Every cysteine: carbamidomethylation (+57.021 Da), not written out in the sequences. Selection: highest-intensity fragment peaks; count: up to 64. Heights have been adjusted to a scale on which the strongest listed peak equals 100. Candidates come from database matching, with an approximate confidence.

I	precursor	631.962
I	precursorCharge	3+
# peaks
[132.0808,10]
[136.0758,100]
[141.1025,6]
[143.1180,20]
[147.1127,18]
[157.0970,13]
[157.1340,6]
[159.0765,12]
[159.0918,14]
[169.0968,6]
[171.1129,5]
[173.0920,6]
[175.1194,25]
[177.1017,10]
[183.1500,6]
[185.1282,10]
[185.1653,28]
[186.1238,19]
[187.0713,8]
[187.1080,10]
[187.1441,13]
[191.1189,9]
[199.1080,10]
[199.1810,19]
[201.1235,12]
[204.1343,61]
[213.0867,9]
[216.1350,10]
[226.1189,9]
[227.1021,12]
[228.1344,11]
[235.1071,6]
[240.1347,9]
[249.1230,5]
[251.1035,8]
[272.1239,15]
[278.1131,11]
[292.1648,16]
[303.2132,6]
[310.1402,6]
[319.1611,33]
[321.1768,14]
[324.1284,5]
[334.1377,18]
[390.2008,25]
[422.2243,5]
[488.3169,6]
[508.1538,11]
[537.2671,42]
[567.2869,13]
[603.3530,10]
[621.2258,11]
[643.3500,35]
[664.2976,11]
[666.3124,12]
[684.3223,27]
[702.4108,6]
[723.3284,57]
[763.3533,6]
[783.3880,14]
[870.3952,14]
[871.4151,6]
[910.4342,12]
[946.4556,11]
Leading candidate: VGDYKEAFNFGEFADGK
Reliability: 99%
Other contenders: -
PTMs: none; Elemental formula: C87H120N20O28; Share of listed intensity explained: 50%; Bond coverage: 12 of 16; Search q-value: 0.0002; Observed mass: 1892.864 Da; Residues whose order the peaks leave open: V1-G2, Y4-A7
Labelled peaks: {"136.08": "immonium Y", "147.11": "y1", "157.10": "b2", "159.08": "internal GE-CO", "186.12": "y2-H2O", "187.07": "internal GE", "187.11": "y2-NH3", "204.13": "y2", "272.12": "b3", "292.16": "internal YK", "319.16": "y3", "334.14": "internal FGE", "390.20": "y4", "537.27": "y5", "666.31": "y6", "723.33": "y7", "763.35": "b7", "870.40": "y8", "910.43": "b8"}

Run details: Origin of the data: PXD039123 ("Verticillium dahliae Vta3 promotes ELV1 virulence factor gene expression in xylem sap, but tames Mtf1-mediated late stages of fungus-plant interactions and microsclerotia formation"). The sample was taken from Verticillium dahliae JR2. Experimental condition: strain: JR2; material: mycelium; medium: potato dextrose medium; time: 5 days growth; extract: GFP-Trap pull-down eluate. Proteolysis: trypsin. The spectra were recorded on Q Exactive HF. The software merged each recognised isotope cluster into one peak at charge 1.